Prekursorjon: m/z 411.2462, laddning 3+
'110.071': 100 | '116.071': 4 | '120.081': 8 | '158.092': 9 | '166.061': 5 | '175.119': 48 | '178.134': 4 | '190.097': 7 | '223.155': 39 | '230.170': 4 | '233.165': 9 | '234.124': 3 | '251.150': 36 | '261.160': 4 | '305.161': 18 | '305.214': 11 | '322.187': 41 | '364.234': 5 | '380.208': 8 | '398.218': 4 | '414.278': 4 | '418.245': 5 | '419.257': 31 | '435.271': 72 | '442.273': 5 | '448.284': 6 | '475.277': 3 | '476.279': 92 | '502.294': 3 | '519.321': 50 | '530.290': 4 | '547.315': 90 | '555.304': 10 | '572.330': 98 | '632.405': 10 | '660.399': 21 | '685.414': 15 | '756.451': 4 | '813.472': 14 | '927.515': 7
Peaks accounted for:
110.071: Imm-H
120.081: Imm-F
158.092: y(1)-NH3+
175.119: y(1)+
223.155: internal IH-CO
233.165: internal IF-CO
251.150: internal IH
261.160: internal IF
305.161: y(2)-NH3+
305.214: intact tag
322.187: y(2)+
364.234: internal IHI
398.218: internal HIF
418.245: y(3)-NH3+
419.257: b(1)+
435.271: y(3)+
448.284: a(2)+
476.279: b(2)+
519.321: a(3)+
530.290: b(3)-NH3+
547.315: b(3)+
555.304: y(4)-NH3+
572.330: y(4)+
632.405: a(4)+
660.399: b(4)+
685.414: y(5)+
756.451: y(6)+
813.472: y(7)+
Candidates:
- (tmtpro)-NGAIHIFR: 99%
PTMs: a TMTpro tag on the N-terminus
Monoisotopic mass: 1230.7158 Da
Error: +0.8 ppm
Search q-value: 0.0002
Protein: Periostin (Postn, Q62009)
Position in protein: 484-491
Taxon: Mus musculus
Observed mass: 1230.717 Da

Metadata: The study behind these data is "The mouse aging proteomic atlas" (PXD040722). Source species: Mus musculus. Experimental condition: strain: C57BL/6J; genotype: wild type; mixed in run: ages 6, 15, 24 and 30 months. Digestion of the proteins employed trypsin. The instrument in this experiment was Orbitrap Fusion Lumos.